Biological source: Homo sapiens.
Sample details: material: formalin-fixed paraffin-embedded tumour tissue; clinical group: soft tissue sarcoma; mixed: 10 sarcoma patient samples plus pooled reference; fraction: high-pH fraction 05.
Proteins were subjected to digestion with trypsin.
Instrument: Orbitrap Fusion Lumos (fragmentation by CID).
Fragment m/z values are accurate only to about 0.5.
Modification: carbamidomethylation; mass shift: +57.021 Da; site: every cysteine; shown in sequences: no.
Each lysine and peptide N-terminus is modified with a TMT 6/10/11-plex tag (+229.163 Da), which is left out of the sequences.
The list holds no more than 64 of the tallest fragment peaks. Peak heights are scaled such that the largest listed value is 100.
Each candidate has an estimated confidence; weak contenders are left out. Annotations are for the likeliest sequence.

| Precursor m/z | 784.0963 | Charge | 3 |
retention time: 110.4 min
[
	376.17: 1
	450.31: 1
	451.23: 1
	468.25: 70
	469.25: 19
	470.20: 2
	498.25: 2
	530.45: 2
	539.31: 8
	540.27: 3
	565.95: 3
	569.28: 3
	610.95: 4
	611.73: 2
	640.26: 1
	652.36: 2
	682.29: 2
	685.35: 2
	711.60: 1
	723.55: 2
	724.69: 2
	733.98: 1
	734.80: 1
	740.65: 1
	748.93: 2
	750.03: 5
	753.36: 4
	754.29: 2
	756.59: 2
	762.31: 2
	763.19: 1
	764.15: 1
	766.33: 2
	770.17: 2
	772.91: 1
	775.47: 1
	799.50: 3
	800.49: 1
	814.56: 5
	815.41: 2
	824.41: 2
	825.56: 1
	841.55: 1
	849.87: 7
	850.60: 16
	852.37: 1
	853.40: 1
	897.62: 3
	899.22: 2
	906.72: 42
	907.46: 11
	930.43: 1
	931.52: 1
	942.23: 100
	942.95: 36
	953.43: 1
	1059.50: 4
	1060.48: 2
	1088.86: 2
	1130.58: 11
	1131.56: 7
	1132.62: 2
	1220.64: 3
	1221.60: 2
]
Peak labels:
- 468.25: y4
- 469.25: y4 M+1
- 610.95: y12^2
- 652.36: y6
- 750.03: b12^2
- 799.50: b5
- 800.49: b5 M+1
- 814.56: b13^2
- 849.87: b14^2
- 906.72: b15^2
- 942.23: b16^2
- 1059.50: b7
- 1060.48: b7 M+1
- 1130.58: b8
- 1131.56: b8 M+1
- 1220.64: y12
- 1221.60: y12 M+1
Proposed sequence: LVDELMEAPGDVEALAPPVR
Probability: 99%
Other candidates: none
PTMs: only the fixed ones; Molecular formula: C101[13C]4H173N24[15N]O33S; Calculated monoisotopic mass: 2349.2453 Da; Error: +9.3 ppm; Matched intensity: 66%; From protein: Adhesion G protein-coupled receptor E5 (ADGRE5, P48960); Position in protein: 304-323; Residues the ladder does not order: L1-L5, M6-E7, P9-V12, P17-R20